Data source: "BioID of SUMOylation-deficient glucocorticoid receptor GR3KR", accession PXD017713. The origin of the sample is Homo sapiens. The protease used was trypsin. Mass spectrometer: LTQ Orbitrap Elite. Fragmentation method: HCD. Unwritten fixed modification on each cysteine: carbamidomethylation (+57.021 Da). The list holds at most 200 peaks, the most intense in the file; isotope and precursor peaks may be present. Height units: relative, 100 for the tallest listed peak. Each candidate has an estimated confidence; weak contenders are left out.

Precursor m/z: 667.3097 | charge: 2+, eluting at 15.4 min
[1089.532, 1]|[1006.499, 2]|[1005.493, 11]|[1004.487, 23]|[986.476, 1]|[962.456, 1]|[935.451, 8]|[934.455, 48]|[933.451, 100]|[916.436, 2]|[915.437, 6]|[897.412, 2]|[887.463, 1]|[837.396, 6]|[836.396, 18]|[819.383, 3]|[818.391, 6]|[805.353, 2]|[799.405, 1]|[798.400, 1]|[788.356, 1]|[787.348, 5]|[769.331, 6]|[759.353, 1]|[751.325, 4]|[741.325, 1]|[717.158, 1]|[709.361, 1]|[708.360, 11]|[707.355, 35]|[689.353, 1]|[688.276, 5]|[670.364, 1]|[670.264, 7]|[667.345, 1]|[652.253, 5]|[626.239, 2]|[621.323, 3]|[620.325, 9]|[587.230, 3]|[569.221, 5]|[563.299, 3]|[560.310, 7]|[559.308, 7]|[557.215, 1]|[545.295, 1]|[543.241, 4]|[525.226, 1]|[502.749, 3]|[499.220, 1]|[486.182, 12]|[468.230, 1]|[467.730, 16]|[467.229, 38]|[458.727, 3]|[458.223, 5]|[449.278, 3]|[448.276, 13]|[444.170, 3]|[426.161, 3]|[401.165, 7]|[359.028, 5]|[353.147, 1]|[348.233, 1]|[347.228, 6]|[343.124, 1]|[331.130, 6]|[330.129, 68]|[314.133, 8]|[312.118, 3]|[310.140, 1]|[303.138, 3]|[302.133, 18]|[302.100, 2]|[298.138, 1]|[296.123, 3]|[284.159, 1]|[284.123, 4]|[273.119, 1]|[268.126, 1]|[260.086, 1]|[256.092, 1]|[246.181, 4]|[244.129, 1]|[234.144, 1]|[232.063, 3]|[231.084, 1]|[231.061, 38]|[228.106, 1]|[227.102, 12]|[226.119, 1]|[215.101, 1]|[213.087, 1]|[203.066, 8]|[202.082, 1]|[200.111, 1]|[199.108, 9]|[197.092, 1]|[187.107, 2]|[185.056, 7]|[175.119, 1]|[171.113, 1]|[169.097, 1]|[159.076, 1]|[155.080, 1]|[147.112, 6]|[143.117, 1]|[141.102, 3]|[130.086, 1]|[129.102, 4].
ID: DDVAPESGDTTVK
Reliability: very strong
PTMs: none; Molecular formula: C54H88N14O25; Calculated monoisotopic mass: 1332.6045 Da; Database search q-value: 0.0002; Source protein: Ribosomal L1 domain-containing protein 1 (RSL1D1, O76021); Residues: 319-331; Precursor neutral mass: 1332.605 Da
Fragment assignments: y1 = 147.112 | y2 = 246.181 | y3 = 347.228 | y4 = 448.276 | y5 = 563.299 | y6 = 620.325 | y7 = 707.355 | y8 = 836.396 | y9 = 933.451 | y9^2+ = 467.229 | y10 = 1004.487 | y10^2+ = 502.749 | b2 = 231.061 | b3 = 330.129 | b4 = 401.165 | y1-H2O = 129.102 | y1-NH3 = 130.086 | y5-H2O = 545.295 | y8-H2O = 818.391 | y9-H2O = 915.437 | y9-H2O^2+ = 458.223 | y10-H2O = 986.476 | b3-H2O = 312.118 | a2 = 203.066 | a3 = 302.133 | int(AP-CO) = 141.102 | int(VA-CO) = 143.117 | int(AP) = 169.097 | int(VA) = 171.113 | int(DV-CO) = 187.107 | int(PE-CO) = 199.108 | int(DV) = 215.101 | int(PE) = 227.102 | int(SGD) = 260.086 | int(PES-H2O) = 296.123 | int(APE) = 298.138 | int(PES) = 314.133 | int(PESGD) = 486.182 | int(PESGDT) = 587.230 | int(PE-CO) isotope = 200.111 | int(PE) isotope = 228.106 | b2 isotope = 232.063 | a3 isotope = 303.138 | b3 isotope = 331.130 | y3 isotope = 348.233 | y4 isotope = 449.278 | y9-H2O^2+ isotope = 458.727 | y9^2+ isotope = 467.730 | y9^2+ 2nd isotope = 468.230 | y6 isotope = 621.323 | y7 isotope = 708.360 | y7 2nd isotope = 709.361 | y8 isotope = 837.396 | y9-H2O isotope = 916.436 | y9 isotope = 934.455 | y9 2nd isotope = 935.451 | y10 isotope = 1005.493 | y10 2nd isotope = 1006.499